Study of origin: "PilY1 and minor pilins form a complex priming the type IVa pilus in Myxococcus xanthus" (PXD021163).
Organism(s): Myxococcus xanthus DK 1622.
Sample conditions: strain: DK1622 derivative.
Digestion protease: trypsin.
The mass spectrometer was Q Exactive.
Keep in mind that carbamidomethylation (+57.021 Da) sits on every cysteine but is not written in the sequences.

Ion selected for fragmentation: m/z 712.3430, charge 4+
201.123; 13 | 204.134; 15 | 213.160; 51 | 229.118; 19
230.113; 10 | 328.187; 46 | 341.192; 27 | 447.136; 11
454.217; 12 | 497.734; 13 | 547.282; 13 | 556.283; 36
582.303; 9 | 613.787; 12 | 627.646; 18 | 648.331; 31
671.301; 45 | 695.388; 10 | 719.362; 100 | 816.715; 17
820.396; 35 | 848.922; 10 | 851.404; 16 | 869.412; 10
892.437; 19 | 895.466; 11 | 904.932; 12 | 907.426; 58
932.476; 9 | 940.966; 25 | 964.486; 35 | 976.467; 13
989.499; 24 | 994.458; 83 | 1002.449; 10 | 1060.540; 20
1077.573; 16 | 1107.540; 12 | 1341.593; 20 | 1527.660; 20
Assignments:
TV internal: 201.123
y(2): 204.134
b(2): 213.160
LD internal: 229.118
b(3): 328.187
y(3): 341.192
SEDD internal: 447.136
y(8)++: 454.217
y(9)++: 497.734
y(5): 556.283
PTVFH internal: 582.303
PTVFHL internal: 695.388
y(22)+++: 816.715
y(7): 820.396
y(8): 907.426
y(9): 994.458
y(18)++: 1002.449
y(10): 1107.540
Proposed peptides:
1. VLDAPTVFHLAESEDDLSSTYSQHGK (90%)
Modifications: none
Theoretical neutral mass: 2845.3406 Da
Share of listed intensity explained: 49%
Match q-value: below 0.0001
Source protein: Amidohydrolase domain protein (MXAN_5118, Q1D251)
Protein positions: 211-236
Species: Myxococcus xanthus
Measured neutral mass: 2845.343 Da
Order taken from the database: V1-L2, P5-F8, H9-D16, T20-Y21, S22-Q23, G25-K26
Another precursor seems to contribute: KNFQGFELIAGNVATAEATR, charge 3, m/z 713.04; its peaks: y(5) 547.282, y(6) 648.331, b(7) 851.404, y(9) 932.476, b(8) 964.486, y(10) 989.499, y(11) 1060.540, b(9) 1077.573